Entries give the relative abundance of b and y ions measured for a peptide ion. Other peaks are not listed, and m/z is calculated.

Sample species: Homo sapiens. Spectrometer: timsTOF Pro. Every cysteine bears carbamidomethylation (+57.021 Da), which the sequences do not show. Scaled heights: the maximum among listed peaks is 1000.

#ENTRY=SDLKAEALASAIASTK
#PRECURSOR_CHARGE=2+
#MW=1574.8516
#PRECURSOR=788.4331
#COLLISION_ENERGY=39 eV
248.160 : 854 = y2 | 316.150 : 504 = b3 | 335.193 : 1000 = y3
406.230 : 547 = y4 | 444.245 : 829 = b4 | 515.282 : 573 = b5
519.314 : 385 = y5 | 590.351 : 598 = y6 | 644.325 : 983 = b6
677.383 : 291 = y7 | 715.362 : 675 = b7 | 748.420 : 556 = y8
828.446 : 744 = b8 | 861.504 : 923 = y9 | 899.483 : 85 = b9
932.541 : 188 = y10 | 986.515 : 214 = b10 | 1057.552 : 188 = b11
1061.584 : 385 = y11 | 1132.621 : 367 = y12 | 1241.674 : 85 = b13
1260.716 : 342 = y13 | 1328.706 : 273 = b14 | 1429.753 : 513 = b15

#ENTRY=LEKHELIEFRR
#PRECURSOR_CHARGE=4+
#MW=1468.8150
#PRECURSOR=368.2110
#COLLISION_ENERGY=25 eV
243.134 : 515 = b2 | 304.169 : 626 = y4(2+) | 360.711 : 758 = y5(2+)
417.253 : 1000 = y6(2+) | 478.288 : 535 = y3 | 481.775 : 919 = y7(2+)
508.288 : 344 = b4 | 550.304 : 899 = y8(2+) | 607.331 : 667 = y4
614.352 : 1000 = y9(2+) | 637.330 : 111 = b5 | 720.415 : 151 = y5
833.499 : 293 = y6 | 962.542 : 525 = y7

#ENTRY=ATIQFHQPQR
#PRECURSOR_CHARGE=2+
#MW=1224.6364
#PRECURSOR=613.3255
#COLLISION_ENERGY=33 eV
400.230 : 725 = y3 | 414.235 : 351 = b4 | 528.289 : 375 = y4
561.303 : 231 = b5 | 665.348 : 1000 = y5 | 698.362 : 171 = b6
812.416 : 518 = y6 | 826.421 : 40 = b7 | 923.473 : 40 = b8
940.475 : 422 = y7 | 1053.559 : 199 = y8

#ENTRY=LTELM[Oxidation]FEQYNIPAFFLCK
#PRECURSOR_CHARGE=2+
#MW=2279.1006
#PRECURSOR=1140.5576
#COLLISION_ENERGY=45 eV
307.143 : 856 = y2 | 344.182 : 360 = b3 | 420.228 : 576 = y3
457.266 : 309 = b4 | 567.296 : 324 = y4 | 604.301 : 194 = b5
714.364 : 209 = y5 | 751.370 : 259 = b6 | 785.401 : 619 = y6
880.412 : 166 = b7 | 882.454 : 1000 = y7 | 995.538 : 94 = y8
1008.471 : 187 = b8 | 1109.581 : 187 = y9 | 1171.534 : 511 = b9
1272.645 : 353 = y10 | 1285.577 : 72 = b10 | 1398.661 : 72 = b11
1400.703 : 144 = y11